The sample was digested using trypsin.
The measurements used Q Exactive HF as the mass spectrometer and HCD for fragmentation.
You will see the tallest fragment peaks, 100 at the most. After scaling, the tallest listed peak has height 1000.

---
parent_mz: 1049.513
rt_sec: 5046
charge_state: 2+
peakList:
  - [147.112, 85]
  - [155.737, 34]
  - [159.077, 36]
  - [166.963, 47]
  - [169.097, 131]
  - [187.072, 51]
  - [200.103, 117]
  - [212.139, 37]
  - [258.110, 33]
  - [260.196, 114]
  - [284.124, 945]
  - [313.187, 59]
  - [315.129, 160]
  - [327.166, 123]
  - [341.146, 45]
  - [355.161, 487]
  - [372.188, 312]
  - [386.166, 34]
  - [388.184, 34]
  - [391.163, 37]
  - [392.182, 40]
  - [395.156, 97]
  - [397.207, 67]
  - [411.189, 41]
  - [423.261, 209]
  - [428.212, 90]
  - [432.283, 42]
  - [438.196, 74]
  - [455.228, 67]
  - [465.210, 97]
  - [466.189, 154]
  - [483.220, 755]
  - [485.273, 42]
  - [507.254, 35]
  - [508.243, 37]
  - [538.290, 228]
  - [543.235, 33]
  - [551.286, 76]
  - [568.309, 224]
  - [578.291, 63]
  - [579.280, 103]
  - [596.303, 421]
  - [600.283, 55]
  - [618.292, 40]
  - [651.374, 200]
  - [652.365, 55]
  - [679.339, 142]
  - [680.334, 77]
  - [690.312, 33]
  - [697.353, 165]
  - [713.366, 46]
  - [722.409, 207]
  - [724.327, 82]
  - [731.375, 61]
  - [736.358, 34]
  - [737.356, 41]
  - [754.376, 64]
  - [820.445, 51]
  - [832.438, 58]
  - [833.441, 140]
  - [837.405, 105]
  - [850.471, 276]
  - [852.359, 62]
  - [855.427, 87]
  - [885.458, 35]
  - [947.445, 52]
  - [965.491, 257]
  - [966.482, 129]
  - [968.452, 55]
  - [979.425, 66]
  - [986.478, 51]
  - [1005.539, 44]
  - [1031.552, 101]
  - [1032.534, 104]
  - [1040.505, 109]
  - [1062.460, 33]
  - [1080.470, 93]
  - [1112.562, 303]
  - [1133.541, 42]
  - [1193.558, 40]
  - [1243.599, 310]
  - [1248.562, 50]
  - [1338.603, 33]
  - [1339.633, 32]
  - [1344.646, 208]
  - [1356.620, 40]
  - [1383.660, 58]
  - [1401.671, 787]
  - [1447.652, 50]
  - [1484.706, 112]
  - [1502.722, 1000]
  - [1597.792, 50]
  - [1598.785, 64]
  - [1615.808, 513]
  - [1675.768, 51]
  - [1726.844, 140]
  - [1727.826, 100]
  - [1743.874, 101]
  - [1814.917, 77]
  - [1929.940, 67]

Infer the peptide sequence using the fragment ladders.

Precursor m/z 1049.513 at 2+ works out to 2097.011 Da neutral mass.

y ions, from the C-terminus, starting at water plus a proton (19.018):
y1 147.112: +128.094 = K
y2 260.196: +113.084 = L/I
y3 423.261: +163.065 = Y
y4 538.290: +115.029 = D
y5 651.374: +113.084 = L/I
y6 722.409: +71.035 = A
y7 850.471: +128.062 = Q
y8 965.491: +115.020 = D
y9 1112.562: +147.071 = F
y10 1243.599: +131.037 = M
y11 1344.646: +101.047 = T
y12 1401.671: +57.025 = G
y13 1502.722: +101.051 = T
y14 1615.808: +113.086 = L/I
y15 1743.874: +128.066 = Q
y16 1814.917: +71.043 = A
y17 1929.940: +115.023 = D
Last y ion to MH+: 168.08 = perhaps A + P (order unknown)

Starting from a proton (1.007), the b series reads from the N-terminus:
b2 169.097: +168.090 = perhaps A + P (order unknown)
b3 284.124: +115.027 = D
b4 355.161: +71.037 = A
b5 483.220: +128.059 = Q
b6 596.303: +113.083 = L/I
b7 697.353: +101.050 = T
b8 754.376: +57.023 = G
b9 855.427: +101.051 = T
b10 986.478: +131.051 = M
b11 1133.541: +147.063 = F
b12 1248.562: +115.021 = D
b14 1447.652: +199.090 = perhaps A + Q (order unknown)
b16 1675.768: +228.116 = perhaps D + L/I, or E + V (order unknown)
From the last b ion to the whole peptide (MH+, less water): 404.24 = a stretch of undetermined residues

What the steps support is {168.090}DAQLTGTMFDQALDYLK; they leave the rest open. Leu and Ile weigh the same, so both are written L.

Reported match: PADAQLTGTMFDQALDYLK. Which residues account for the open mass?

168.090: PA, 168.090 by calculation
Peptide mass: 2097.009 Da (calculated).

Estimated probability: 99%
Peak annotations:
m/z 147.112: y1
m/z 159.077: int TG
m/z 169.097: b2
m/z 187.072: int AD
m/z 200.103: int AQ
m/z 258.110: int ADA
m/z 260.196: y2
m/z 284.124: b3
m/z 313.187: int AQL
m/z 315.129: int DAQ
m/z 327.166: a4
m/z 355.161: b4
m/z 386.166: int ADAQ
m/z 391.163: int FDQ
m/z 392.182: int LDY
m/z 423.261: y3
m/z 428.212: int DAQL
m/z 455.228: a5
m/z 465.210: b5-H2O
m/z 466.189: b5-NH3
m/z 483.220: b5
m/z 538.290: y4
m/z 568.309: a6
m/z 578.291: b6-H2O
m/z 579.280: b6-NH3
m/z 596.303: b6
m/z 651.374: y5
m/z 679.339: b7-H2O
m/z 680.334: b7-NH3
m/z 697.353: b7
m/z 722.409: y6
m/z 736.358: b8-H2O
m/z 737.356: b8-NH3
m/z 754.376: b8
m/z 833.441: y7-NH3
m/z 837.405: b9-H2O
m/z 850.471: y7
m/z 855.427: b9
m/z 965.491: y8
m/z 968.452: b10-H2O
m/z 986.478: b10
m/z 1040.505: precursor-H2O++
m/z 1112.562: y9
m/z 1133.541: b11
m/z 1243.599: y10
m/z 1248.562: b12
m/z 1344.646: y11
m/z 1383.660: y12-H2O
m/z 1401.671: y12
m/z 1447.652: b14
m/z 1484.706: y13-H2O
m/z 1502.722: y13
m/z 1597.792: y14-H2O
m/z 1598.785: y14-NH3
m/z 1615.808: y14
m/z 1675.768: b16
m/z 1726.844: y15-NH3
m/z 1743.874: y15
m/z 1814.917: y16
m/z 1929.940: y17